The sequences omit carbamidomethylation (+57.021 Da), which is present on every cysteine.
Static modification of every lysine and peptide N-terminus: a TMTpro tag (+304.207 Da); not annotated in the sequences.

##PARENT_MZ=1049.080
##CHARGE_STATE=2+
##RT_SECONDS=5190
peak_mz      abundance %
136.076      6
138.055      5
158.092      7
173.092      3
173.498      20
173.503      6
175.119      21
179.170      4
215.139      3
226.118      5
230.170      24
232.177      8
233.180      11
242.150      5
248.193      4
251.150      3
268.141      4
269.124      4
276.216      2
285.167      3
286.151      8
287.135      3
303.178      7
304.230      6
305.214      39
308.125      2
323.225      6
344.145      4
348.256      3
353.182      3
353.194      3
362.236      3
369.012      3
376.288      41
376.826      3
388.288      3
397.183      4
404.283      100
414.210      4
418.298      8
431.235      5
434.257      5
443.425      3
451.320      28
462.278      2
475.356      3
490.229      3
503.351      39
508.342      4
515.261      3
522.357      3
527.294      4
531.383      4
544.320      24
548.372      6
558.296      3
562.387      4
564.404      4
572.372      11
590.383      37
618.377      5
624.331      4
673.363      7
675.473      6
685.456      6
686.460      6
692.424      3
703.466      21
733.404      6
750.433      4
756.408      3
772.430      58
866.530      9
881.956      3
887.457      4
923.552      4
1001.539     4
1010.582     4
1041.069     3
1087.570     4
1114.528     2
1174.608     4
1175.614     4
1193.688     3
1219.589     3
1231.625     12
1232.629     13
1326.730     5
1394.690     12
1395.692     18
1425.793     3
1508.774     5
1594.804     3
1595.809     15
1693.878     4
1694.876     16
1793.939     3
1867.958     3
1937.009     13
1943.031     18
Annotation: 175.119 -> y1 +R; 303.178 -> y2 +Q; 431.235 -> y3 +Q; 544.320 -> y4 +L; 673.363 -> y5 +E; 772.430 -> y6 +V; 887.457 -> y7 +D; 1087.570 -> y9 +SI; 1174.608 -> y10 +S; 1231.625 -> y11 +G; 1394.690 -> y12 +Y; 1594.804 -> y14 +SI; 1693.878 -> y15 +V; 404.283 -> b1 +V; 503.351 -> b2 +V; 590.383 -> b3 +S; 703.466 -> b4 +I; 866.530 -> b5 +Y; 923.552 -> b6 +G; 1010.582 -> b7 +S; 158.092 -> y1-NH3; 285.167 -> y2-H2O; 286.151 -> y2-NH3; 414.210 -> y3-NH3; 527.294 -> y4-NH3; 572.372 -> b3-H2O; 685.456 -> b4-H2O; 376.288 -> a1; 475.356 -> a2; 562.387 -> a3; 675.473 -> a4; 242.150 -> int LQ; 308.125 -> int YGS; 344.145 -> int DVE; 136.076 -> immonium Y; 305.214 -> intact tag; 1175.614 -> y10 iso1; 1232.629 -> y11 iso1; 1395.692 -> y12 iso1
Candidate sequences:
  VVSIYGSSIDVELQQR, probability 99%
Modifications: only the fixed ones | Elemental formula: C86[13C]7H154N22[15N]2O30 | Theoretical neutral mass: 2096.1438 Da | Bond coverage: 14 of 15 | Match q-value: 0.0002 | Precursor neutral mass: 2096.145 Da | Order taken from the database: S8-I9

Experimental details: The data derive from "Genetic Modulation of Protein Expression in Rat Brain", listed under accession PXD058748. Sample: Rattus norvegicus. Proteolytic enzyme: trypsin. Instrument = Orbitrap Fusion; fragmentation = HCD.